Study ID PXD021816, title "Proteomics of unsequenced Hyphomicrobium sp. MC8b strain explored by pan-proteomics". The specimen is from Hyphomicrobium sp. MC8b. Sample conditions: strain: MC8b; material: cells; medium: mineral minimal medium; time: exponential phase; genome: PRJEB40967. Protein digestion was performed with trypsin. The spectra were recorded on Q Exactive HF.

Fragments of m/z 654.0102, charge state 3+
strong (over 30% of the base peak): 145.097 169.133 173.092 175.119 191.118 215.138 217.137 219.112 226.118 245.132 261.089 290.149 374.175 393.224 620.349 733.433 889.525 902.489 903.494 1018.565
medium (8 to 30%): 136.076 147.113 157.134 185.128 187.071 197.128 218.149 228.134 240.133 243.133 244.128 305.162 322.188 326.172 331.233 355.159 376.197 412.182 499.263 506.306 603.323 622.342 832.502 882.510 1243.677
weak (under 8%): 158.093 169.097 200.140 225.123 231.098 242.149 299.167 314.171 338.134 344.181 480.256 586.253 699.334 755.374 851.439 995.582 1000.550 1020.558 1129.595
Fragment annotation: 175.119 -> y1 | 322.188 -> y2 | 393.224 -> y3 | 506.306 -> y4 | 620.349 -> y5 | 733.433 -> y6 | 832.502 -> y7 | 889.525 -> y8 | 1018.565 -> y9 | 1243.677 -> y11 | 622.342 -> y11++ | 245.132 -> b2 | 374.175 -> b3 | 158.093 -> y1-NH3 | 305.162 -> y2-NH3 | 376.197 -> y3-NH3 | 603.323 -> y5-NH3 | 1000.550 -> y9-H2O | 1129.595 -> y10-NH3 | 699.334 -> b6-H2O | 217.137 -> a2 | 157.134 -> internal IA-CO | 185.128 -> internal IA | 187.071 -> internal EG | 191.118 -> internal AF-CO | 197.128 -> internal LT-H2O | 200.140 -> internal LN-CO | 215.138 -> internal LT | 219.112 -> internal AF | 225.123 -> internal EL-H2O | 226.118 -> internal PQ | 228.134 -> internal LN | 231.098 -> internal TE | 243.133 -> internal EL | 261.089 -> internal ME | 326.172 -> internal ELT-H2O | 344.181 -> internal ELT | 355.159 -> internal EPQ | 412.182 -> internal PQEG
Proposed peptide: LMELTEPQEGVLNIAFR
Confidence: 99%
Mods: none; Molecular formula: C87H142N22O27S; Matched intensity: 66%; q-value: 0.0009; Measured neutral mass: 1959.009 Da; Residues the ladder does not order: L1-M2, L4-E6, P7-Q8